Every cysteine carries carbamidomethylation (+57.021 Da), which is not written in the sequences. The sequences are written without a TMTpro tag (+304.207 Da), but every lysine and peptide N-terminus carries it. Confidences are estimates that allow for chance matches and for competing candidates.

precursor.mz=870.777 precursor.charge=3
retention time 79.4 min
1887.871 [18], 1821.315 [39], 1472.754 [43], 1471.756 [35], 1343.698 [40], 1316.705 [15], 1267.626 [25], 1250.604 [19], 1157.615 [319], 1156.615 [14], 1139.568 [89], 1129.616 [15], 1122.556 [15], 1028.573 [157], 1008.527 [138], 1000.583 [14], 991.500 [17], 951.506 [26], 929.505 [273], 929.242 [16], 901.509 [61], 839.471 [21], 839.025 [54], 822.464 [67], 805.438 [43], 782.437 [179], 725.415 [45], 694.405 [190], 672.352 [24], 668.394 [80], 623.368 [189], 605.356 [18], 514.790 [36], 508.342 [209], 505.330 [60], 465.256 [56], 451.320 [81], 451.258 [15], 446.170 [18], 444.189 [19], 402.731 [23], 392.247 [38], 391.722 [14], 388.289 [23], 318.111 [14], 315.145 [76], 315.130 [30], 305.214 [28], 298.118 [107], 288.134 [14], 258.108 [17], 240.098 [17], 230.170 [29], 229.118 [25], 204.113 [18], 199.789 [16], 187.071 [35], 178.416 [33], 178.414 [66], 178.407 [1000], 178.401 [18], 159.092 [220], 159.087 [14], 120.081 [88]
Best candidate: SLYGGFVEWQMGEQADGK (99%)
Chemical formula: C105[13C]14H178N24[15N]4O35S
Explained intensity: 65%
Cleavages seen: 17 of 17
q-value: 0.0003
Protein: Diphosphomevalonate decarboxylase (MVD, P53602)
Protein positions: 162-179
Organism: Homo sapiens
Interpreted peaks:
y1 451.320
y2 508.342
y3 623.368
y4 694.405
y5 822.464
y6 951.506
y7 1008.527
y8 1139.568
y9 1267.626
b1 392.247
b2 505.330
b3 668.394
b4 725.415
b5 782.437
b6 929.505
b7 1028.573
b8 1157.615
b9 1343.698
b10 1471.756
y3-H2O 605.356
y5-NH3 805.438
y5-H2O^2+ 402.731
y7-NH3 991.500
y9-NH3 1250.604
a6 901.509
a7 1000.583
a8 1129.616
internal GE 187.071
internal VE 229.118
internal EQ-H2O 240.098
internal EQ 258.108
internal GEQ 315.130
internal WQ 315.145
internal MGE 318.111
internal EWQ 444.189
internal QMGE 446.170
imm. F 120.081
imm. W 159.092
tag ion 305.214
b10 isotope 1472.754

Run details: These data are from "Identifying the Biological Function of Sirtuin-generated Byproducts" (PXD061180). The sample was taken from Homo sapiens. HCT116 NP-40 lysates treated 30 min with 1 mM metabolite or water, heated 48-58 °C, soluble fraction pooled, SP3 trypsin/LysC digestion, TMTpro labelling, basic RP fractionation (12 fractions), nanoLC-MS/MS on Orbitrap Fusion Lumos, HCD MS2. Recorded for this sample: strain: HCT116; material: cell lysate; extract: soluble fraction after 48-58 °C heat gradient; multiplexed treatments: water control, O-acetyl-ADP-ribose, ADP-ribose, nicotinamide, NAD, AMP (1 mM each). The peptides result from digestion with trypsin. MS instrument: Orbitrap Fusion Lumos | fragmentation: HCD.